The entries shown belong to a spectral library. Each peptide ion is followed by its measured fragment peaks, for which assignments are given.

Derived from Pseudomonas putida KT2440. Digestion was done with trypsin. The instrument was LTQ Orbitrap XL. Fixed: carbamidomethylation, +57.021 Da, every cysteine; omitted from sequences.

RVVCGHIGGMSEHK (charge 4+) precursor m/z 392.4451
<pre>
110.07|49.90 <Imm-H>
129.10|42.82 <y1-H2O+>
149.02|7.52
250.63|3.37 <y4++>
256.18|8.47 <b2+>
284.17|21.31 <y2+>
300.68|21.30
336.19|21.27
341.18|60.73
355.18|66.75 <b6++>
401.21|12.41
440.24|24.62 <b8++>
468.74|100.00 <b9++>
472.25|15.11
490.26|7.46
500.25|34.72 <y4+>
572.30|7.38
600.35|12.83
671.38|8.52
709.35|21.59 <b6+>
</pre>
Assignment confidence: 0.99

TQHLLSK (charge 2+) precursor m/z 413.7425
<pre>
67.56|58.56
72.08|95.37
74.06|100.00 <a1+>
84.08|80.88 <Imm-K-NH3>
86.10|64.60 <Imm-L/I>
87.06|25.37
102.06|5.91
110.07|56.05 <Imm-H>
119.08|88.67
129.10|92.77 <y1-H2O+>
130.09|29.05 <y1-NH3+>
147.11|69.55 <y1+>
195.08|31.43
230.11|28.57 <b2+>
234.14|40.98 <y2+>
248.16|27.87
251.15|29.91 <int(HL)>
347.23|23.26 <y3+>
354.70|26.17 <y6-NH3++>
359.19|6.33
367.17|13.11 <b3+>
387.22|14.63
460.31|20.36 <y4+>
480.25|6.29 <b4+>
490.28|21.62
597.37|90.66 <y5+>
</pre>
Assignment confidence: 0.99

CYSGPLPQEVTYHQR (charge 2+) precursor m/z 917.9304
<pre>
175.12|6.92 <y1+>
194.03|5.84
209.10|11.96
210.02|6.06
296.11|23.66 <a2+>
328.02|14.86
372.17|6.10
440.24|2.68 <y3+>
570.83|51.98
571.33|75.87
579.29|28.95 <y9++>
704.34|11.49 <y5+>
712.86|2.55 <y12++>
761.36|6.68
932.46|2.64 <y7+>
1157.57|100.00 <y9+>
1367.71|10.72 <y11+>
1424.74|6.06 <y12+>
1511.75|12.52 <y13+>
</pre>
Assignment confidence: 0.99

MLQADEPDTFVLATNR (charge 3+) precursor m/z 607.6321
<pre>
129.10|3.93
136.08|4.04
175.12|8.82 <y1+>
185.16|2.24
213.09|2.05 <int(PD)>
217.14|22.29 <a2+>
245.13|4.12 <b2+>
263.10|1.90
296.12|4.07
373.19|10.79 <b3+>
390.21|27.87 <y3+>
461.25|68.13 <y4+>
537.31|21.87
569.38|22.10
574.33|100.00 <y5+>
673.40|37.29 <y6+>
688.30|14.16 <b6+>
753.50|2.03
766.43|1.93
820.46|7.88 <y7+>
983.41|11.25 <b9-H2O+>
1001.42|9.09 <b9+>
1148.49|4.65 <b10+>
</pre>
Assignment confidence: 0.99